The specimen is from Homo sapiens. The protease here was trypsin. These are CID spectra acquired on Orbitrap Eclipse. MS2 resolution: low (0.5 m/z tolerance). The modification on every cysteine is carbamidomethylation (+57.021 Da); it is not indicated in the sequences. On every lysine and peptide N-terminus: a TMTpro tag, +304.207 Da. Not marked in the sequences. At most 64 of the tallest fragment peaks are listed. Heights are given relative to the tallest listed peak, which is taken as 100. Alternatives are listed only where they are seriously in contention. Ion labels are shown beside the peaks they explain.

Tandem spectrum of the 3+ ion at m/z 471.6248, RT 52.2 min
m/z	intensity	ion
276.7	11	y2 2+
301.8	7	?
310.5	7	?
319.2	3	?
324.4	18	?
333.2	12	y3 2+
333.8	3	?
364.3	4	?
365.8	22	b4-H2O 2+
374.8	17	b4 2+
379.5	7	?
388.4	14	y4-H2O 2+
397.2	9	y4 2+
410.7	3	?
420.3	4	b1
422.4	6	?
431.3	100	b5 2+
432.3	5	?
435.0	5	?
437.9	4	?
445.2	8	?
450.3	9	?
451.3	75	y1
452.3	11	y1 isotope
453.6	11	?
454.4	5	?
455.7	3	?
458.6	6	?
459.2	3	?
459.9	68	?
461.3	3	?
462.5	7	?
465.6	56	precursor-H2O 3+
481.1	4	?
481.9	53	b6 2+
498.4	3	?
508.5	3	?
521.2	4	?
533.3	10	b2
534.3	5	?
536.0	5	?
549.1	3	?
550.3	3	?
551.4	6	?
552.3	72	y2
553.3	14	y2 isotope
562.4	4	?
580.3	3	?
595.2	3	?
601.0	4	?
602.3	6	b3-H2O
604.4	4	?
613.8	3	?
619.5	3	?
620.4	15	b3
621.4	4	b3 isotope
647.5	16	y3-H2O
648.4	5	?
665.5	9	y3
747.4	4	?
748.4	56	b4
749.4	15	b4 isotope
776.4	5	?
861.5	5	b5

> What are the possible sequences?
DLSQLTK, 95%

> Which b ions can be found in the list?
b1, b2, b3, b4, b5 and b6.

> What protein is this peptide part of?
Glycogen phosphorylase, liver form (PYGL, P06737), residues 515 to 521; the same sequence is also encoded elsewhere (other genes: 2).

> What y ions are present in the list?
y1, y2, y3 and y4.

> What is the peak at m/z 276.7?
The peak at m/z 276.7 belongs to y2 2+, i.e. the last 2 residues (TK), charge 2+.